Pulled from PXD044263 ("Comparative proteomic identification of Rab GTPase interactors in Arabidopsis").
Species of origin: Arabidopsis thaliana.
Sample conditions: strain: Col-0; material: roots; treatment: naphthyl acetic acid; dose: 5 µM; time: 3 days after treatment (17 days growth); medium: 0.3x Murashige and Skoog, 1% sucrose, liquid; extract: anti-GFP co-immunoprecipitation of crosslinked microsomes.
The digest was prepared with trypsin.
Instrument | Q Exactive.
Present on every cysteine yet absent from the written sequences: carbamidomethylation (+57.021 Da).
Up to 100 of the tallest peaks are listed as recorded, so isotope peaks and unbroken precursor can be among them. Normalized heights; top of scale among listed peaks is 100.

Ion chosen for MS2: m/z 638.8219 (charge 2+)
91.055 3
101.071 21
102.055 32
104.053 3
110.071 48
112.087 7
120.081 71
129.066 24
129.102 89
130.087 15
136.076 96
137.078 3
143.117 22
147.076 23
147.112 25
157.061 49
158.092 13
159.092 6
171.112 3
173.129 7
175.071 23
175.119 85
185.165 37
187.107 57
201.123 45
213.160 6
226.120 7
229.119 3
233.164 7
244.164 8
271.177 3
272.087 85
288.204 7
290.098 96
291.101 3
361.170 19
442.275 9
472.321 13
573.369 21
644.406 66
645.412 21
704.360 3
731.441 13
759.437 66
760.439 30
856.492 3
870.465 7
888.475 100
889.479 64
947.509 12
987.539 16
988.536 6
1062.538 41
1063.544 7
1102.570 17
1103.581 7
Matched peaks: E immonium = 102.06 | R-NH3 immonium = 112.09 | a2 = 147.08 | b2-H2O = 157.06 | y1-NH3 = 158.09 | b2 = 175.07 | y1 = 175.12 | int VE-CO = 201.12 | int VE = 229.12 | y2-NH3 = 271.18 | b3-H2O = 272.09 | y2 = 288.20 | b3 = 290.10 | b3 M+1 = 291.10 | y4 = 472.32 | y5 = 573.37 | y6 = 644.41 | y6 M+1 = 645.41 | y7 = 759.44 | y7 M+1 = 760.44 | y8-H2O = 870.47 | y8 = 888.48 | y8 M+1 = 889.48 | y9 = 987.54 | y9 M+1 = 988.54 | y10 = 1102.57 | y10 M+1 = 1103.58
Peptide: SSDVEDATALIR
Assignment confidence: confident
PTMs: none; Formula: C52H89N15O22; Theoretical neutral mass: 1275.6307 Da; Error: -1.1 ppm; Intensity explained: 58%; Bonds covered: 9 of 11; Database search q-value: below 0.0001; Measured neutral mass: 1275.629 Da; Order not shown by the fragments: A9-L10